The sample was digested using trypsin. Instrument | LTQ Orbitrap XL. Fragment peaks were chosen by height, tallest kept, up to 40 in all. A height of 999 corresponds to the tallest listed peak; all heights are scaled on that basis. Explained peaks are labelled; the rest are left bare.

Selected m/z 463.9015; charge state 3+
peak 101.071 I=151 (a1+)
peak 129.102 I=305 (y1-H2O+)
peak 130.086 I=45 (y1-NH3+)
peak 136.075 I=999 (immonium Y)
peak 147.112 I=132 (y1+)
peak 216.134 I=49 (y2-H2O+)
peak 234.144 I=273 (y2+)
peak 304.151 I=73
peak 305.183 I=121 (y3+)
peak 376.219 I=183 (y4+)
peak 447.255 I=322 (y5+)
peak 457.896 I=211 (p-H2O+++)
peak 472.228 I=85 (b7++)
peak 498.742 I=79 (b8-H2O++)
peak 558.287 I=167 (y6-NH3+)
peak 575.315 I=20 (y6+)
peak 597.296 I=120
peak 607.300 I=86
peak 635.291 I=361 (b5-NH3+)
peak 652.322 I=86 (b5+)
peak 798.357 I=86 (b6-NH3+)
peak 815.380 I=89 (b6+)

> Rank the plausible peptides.
QFRGYYQAAASK (99%)

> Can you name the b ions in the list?
b5, b6 and b7.